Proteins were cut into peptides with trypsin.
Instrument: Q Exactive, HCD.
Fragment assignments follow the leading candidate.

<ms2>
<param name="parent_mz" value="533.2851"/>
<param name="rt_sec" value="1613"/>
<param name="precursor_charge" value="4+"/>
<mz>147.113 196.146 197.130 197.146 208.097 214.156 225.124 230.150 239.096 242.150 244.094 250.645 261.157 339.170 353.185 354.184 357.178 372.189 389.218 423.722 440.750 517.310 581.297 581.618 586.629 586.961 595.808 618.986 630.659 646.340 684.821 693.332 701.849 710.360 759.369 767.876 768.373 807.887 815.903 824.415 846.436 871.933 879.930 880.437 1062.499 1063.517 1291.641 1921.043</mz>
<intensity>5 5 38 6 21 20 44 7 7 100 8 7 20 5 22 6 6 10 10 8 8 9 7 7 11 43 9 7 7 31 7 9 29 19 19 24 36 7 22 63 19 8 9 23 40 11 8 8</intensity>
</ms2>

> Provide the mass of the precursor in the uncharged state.
Neutral mass = 4 × (m/z − 1.00728) = 2129.111 Da.

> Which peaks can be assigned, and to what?
147.113 y1 +K, 261.157 y2 +N, 389.218 y3 +Q, 517.310 y4 +K, 846.436 y7 +AEE, 423.722 y7^2, 1062.499 y9 +TD, 595.808 y10^2 +K, 1291.641 y11 +T, 710.360 y12^2 +Q, 767.876 y13^2 +D, 824.415 y14^2 +L, 242.150 b2 +LQ, 372.189 y3-NH3, 250.645 y4-NH3^2, 701.849 y12-NH3^2, 759.369 y13-NH3^2, 815.903 y14-NH3^2, 879.930 y15-NH3^2, 225.124 b2-NH3, 214.156 a2, 230.150 int. TK, 244.094 int. DQ, 357.178 int. QLD, 768.373 y13^2 13C

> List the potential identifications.
LQLQLDQTKTDAEEKQNK
Assignment confidence: confident, 99%
Other contenders: none in contention

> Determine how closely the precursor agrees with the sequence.
m/z calculated: 533.2814. Resulting error: +7.0 ppm.

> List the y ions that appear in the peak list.
y1, y2, y3, y4, y7, y9, y10, y11, y12, y13 and y14.

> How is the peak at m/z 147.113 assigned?
m/z 147.113 is identified as y1, representing the last residue (K), charge 1+.

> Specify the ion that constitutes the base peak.
The peak at m/z 242.150 comes from b2, that is, the first 2 residues (LQ), charge 1+.